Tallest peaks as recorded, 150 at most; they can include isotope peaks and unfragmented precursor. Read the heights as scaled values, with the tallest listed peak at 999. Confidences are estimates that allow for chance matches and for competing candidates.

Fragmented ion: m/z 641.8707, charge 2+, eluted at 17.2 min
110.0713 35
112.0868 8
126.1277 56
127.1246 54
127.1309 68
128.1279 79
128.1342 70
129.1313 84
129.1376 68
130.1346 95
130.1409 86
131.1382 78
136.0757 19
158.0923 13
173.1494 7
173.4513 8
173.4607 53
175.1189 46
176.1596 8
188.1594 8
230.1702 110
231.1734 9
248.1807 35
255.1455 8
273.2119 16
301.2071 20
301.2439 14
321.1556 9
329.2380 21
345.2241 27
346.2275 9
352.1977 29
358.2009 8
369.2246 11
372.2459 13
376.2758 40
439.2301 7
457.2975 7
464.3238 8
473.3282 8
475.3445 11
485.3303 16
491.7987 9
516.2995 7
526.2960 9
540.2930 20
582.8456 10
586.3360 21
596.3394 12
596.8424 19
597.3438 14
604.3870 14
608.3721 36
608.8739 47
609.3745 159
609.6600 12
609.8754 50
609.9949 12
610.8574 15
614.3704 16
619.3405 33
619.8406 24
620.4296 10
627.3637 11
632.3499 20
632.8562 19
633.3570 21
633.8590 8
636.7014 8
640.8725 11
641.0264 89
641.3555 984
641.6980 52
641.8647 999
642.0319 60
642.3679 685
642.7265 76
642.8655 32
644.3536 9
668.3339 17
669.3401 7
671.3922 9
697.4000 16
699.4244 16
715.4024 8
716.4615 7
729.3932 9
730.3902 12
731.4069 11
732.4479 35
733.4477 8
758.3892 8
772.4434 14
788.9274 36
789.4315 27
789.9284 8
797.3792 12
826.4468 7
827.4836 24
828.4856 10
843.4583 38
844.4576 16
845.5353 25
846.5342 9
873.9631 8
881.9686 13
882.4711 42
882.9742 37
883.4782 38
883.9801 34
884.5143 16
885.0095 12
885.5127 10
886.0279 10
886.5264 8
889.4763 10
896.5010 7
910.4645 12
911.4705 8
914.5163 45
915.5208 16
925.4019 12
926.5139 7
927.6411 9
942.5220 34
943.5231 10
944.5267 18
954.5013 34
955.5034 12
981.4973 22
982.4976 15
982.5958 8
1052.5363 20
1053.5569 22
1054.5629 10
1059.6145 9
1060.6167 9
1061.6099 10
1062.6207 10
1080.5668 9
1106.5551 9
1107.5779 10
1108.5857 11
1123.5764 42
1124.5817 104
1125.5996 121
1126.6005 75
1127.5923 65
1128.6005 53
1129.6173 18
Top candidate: [+229.1629]-VQELQSPPR
Certainty: high
Modified residues: a TMT 6/10/11-plex tag on the N-terminus | Chemical formula: C53[13C]4H96N15[15N]O17 | Theoretical neutral mass: 1281.7244 Da | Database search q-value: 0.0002 | Precursor neutral mass: 1281.727 Da
Identified fragments:
R-NH3 immonium: 112.0868
reporter ion: 126.1277
reporter ion: 127.1246
reporter ion: 127.1309
reporter ion: 128.1279
reporter ion: 128.1342
reporter ion: 129.1313
reporter ion: 129.1376
reporter ion: 130.1346
reporter ion: 130.1409
reporter ion: 131.1382
y1-NH3: 158.0923
y1: 175.1189
whole tag: 230.1702
whole tag+i: 231.1734
y2-NH3: 255.1455
a1: 301.2439
b1: 329.2380
y3-NH3: 352.1977
y3: 369.2246
y4-NH3: 439.2301
b2: 457.2975
b3: 586.3360
precursor-NH3^2: 633.3570
precursor-NH3^2+i: 633.8590
y6: 697.4000
b4: 699.4244
y7: 826.4468
b5: 827.4836
b5+i: 828.4856
a6: 886.5264
b6-H2O: 896.5010
b6: 914.5163
b6+i: 915.5208
y8: 954.5013
y8+i: 955.5034
Further peaks fit a co-eluting peptide: [+229.1629]-AALEGTATYR (2+), giving b2 372.2459, b3 485.3303, b4 614.3704, y6 668.3339, b5 671.3922, b6 772.4434, y7 797.3792, y8 910.4645, b8 944.5267, y9 981.4973

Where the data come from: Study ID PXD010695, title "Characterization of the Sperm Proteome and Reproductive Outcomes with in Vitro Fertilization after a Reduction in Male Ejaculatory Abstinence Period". The sample was sourced from Homo sapiens. Experimental condition: material: sperm from semen; clinical group: normal. The enzyme used for digestion was trypsin. Measured on Orbitrap Fusion (HCD).